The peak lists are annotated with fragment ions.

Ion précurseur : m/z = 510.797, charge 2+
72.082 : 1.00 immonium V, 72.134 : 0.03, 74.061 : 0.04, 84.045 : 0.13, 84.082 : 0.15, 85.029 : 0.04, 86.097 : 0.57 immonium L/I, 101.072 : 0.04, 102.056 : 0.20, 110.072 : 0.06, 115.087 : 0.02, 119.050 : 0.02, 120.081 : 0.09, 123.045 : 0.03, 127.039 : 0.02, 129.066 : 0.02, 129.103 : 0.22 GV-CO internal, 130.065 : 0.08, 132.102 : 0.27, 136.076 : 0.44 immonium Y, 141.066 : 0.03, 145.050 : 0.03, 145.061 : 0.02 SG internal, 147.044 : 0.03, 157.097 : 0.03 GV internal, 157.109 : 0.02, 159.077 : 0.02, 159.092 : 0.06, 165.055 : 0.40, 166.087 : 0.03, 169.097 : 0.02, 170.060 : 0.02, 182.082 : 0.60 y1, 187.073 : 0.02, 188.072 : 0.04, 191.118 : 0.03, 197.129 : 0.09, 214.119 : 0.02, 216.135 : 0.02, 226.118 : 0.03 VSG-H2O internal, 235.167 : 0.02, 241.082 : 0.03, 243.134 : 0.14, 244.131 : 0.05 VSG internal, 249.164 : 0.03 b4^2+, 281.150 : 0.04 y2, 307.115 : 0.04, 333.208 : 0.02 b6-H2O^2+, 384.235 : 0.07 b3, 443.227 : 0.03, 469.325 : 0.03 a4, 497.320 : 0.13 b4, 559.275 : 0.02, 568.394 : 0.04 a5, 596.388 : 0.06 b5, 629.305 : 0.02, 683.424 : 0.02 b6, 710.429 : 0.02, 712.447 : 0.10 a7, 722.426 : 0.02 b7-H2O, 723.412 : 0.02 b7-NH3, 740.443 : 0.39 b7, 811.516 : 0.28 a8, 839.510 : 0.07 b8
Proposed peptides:
1. RNLIVSGVY | 0.99
Mods: none
Intensity explained: 64%
Bond coverage: 6 of 8
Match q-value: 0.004
Cleavage: one end was not made by the enzyme

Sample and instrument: This one is from Nitrospira moscoviensis. Recorded for this sample: strain: M-1; genome: NZ_CP011801.1; material: cells; medium: NOB mineral salts medium with nitrite; setting: membrane bioreactor, steady state; extract: membrane protein fraction (DDM solubilised). Proteins were cut into peptides with chymotrypsin. For these measurements the instrument was Q Exactive.